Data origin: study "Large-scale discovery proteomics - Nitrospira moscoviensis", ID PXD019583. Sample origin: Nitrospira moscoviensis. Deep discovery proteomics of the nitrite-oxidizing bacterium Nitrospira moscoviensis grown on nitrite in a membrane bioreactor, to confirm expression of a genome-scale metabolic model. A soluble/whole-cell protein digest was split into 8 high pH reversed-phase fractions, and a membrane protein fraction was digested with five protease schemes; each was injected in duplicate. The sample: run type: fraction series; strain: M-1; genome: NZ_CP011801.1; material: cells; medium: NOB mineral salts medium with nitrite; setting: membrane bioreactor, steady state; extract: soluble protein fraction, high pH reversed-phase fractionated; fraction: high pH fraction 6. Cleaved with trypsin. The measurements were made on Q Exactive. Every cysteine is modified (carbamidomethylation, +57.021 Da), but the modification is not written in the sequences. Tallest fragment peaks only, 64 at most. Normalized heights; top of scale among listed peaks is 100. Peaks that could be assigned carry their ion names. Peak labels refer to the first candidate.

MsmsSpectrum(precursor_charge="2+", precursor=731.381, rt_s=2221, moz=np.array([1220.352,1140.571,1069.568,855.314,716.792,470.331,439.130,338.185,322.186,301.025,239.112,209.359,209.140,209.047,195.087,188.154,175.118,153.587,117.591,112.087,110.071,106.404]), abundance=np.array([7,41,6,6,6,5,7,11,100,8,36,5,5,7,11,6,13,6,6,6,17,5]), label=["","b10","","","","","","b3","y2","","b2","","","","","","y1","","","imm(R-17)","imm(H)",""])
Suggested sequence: THVFSTVRPDFR [90%]
PTMs: none | Monoisotopic mass: 1460.7524 Da | Bonds covered: 4 of 11 | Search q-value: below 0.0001 | From protein: UDP-2,3-diacylglucosamine pyrophosphatase (NITMOv2_3535, A0A0K2GH48) | Taxon: Nitrospira moscoviensis